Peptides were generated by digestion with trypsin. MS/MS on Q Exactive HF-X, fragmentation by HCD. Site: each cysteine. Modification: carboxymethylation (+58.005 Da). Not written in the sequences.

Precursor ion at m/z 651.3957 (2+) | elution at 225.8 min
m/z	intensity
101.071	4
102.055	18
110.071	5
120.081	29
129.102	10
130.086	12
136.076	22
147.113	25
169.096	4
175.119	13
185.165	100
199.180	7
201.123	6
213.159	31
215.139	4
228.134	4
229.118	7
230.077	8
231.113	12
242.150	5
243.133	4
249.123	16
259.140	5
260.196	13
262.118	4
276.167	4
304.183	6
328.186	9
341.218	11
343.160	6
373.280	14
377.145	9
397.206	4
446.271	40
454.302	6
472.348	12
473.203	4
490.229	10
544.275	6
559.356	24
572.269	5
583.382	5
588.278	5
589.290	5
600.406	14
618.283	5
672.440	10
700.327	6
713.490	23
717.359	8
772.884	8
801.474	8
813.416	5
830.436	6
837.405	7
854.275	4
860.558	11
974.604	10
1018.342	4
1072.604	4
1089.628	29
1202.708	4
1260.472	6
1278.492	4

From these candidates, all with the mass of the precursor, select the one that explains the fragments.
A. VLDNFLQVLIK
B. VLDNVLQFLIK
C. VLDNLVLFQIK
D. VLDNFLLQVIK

Answer: A
Counting the matched b and y ions gives 14 for A, 9 for B, 8 for C and 11 for D.

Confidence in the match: 99%
Labelled peaks:
- 101.071: Q immonium
- 120.081: F immonium
- 129.102: y1-H2O
- 130.086: y1-NH3
- 147.113: y1
- 185.165: a2
- 201.123: internal LD-CO
- 213.159: b2
- 228.134: internal QV
- 229.118: internal LD
- 230.077: internal DN
- 242.150: internal LQ
- 260.196: y2
- 262.118: internal NF
- 328.186: b3
- 341.218: internal LQV
- 343.160: internal LDN
- 373.280: y3
- 377.145: internal DNF
- 454.302: internal LQVL
- 472.348: y4
- 490.229: internal LDNF
- 572.269: b5-NH3
- 583.382: y5-NH3
- 589.290: b5
- 600.406: y5
- 713.490: y6
- 813.416: b7-NH3
- 830.436: b7
- 860.558: y7
- 974.604: y8
- 1072.604: y9-NH3
- 1089.628: y9
- 1202.708: y10